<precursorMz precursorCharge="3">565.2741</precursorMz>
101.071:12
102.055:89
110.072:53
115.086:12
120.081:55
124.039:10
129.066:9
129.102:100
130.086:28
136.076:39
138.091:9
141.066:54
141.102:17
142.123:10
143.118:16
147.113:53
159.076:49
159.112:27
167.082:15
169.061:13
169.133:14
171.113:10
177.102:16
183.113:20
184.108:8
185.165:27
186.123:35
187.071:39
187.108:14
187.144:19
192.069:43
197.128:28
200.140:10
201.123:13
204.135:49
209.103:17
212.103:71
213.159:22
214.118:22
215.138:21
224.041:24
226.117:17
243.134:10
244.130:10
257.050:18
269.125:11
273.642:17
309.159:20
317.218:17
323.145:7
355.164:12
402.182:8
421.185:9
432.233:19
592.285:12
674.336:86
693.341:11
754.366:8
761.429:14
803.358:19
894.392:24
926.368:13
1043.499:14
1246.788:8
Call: GEPNLGFKEM(+15.99)EEIGK (prob. 90%)
Error: -1.4 ppm; Intensity explained: 37%; Backbone bonds with an ion: 5 of 14; From protein: Probable fructose-bisphosphate aldolase (fbaA, P13243); Protein positions: 186-200; Protein's organism: Bacillus subtilis; Measured neutral mass: 1692.800 Da
Peak labels:
  102.055 imm E
  120.081 imm F
  129.102 y1-H2O
  130.086 y1-NH3
  147.113 y1
  159.076 a2
  159.112 y3²⁺
  169.061 b2-H2O
  186.123 y2-H2O
  187.071 b2
  187.108 y2-NH3
  204.135 y2
  317.218 y3
  592.285 y10²⁺

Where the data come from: Source species: Bacillus subtilis subsp. subtilis str. 168. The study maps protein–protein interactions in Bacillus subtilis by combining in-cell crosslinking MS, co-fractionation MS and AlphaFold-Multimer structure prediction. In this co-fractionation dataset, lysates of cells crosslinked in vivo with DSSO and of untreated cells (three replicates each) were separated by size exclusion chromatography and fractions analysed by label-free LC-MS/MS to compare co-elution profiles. Experimental condition: strain: 168. enzyme=trypsin. The peptides were measured on Q Exactive.